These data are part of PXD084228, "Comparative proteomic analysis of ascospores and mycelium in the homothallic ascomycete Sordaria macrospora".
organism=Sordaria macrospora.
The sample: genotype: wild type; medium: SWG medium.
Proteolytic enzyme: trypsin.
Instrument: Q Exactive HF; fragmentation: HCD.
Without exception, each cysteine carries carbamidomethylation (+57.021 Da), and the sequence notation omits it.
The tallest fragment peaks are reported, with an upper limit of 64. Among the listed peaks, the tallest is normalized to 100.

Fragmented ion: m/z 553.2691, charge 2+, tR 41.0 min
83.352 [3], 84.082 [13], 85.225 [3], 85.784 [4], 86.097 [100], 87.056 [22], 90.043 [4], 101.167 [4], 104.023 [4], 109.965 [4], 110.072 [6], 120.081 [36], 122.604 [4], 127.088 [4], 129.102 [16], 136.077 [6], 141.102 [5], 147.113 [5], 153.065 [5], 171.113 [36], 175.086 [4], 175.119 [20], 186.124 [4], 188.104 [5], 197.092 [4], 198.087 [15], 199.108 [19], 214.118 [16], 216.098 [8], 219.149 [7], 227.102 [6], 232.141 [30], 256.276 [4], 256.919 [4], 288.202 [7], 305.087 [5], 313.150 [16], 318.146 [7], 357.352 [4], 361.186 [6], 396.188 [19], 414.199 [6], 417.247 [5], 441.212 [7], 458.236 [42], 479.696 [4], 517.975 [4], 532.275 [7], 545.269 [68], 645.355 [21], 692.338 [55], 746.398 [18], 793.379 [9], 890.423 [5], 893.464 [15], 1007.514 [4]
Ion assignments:
86.097 → L/I immonium
87.056 → N immonium
120.081 → F immonium
171.113 → a2
175.119 → y1
188.104 → int NT-CO
198.087 → int NT-H2O
199.108 → b2
216.098 → int NT
227.102 → int PE
232.141 → y2
313.150 → b3
361.186 → y3
396.188 → b4-H2O
414.199 → b4
441.212 → y4-NH3
458.236 → y4
545.269 → y5
692.338 → y6
793.379 → y7
Potential peptides:
#1 [Formyl]-GINTFSPEGR (0.90)
PTMs: formylation on the N-terminus | Chemical formula: C47H72N14O17 | Theoretical neutral mass: 1104.5200 Da | Error: +3.3 ppm | Cleavages seen: 8 of 9 | From protein: Proteasome subunit alpha type (SMACR_01694, A0A8S9A458) | Protein's organism: Sordaria macrospora | Measured neutral mass: 1104.524 Da | Order taken from the database: G1-I2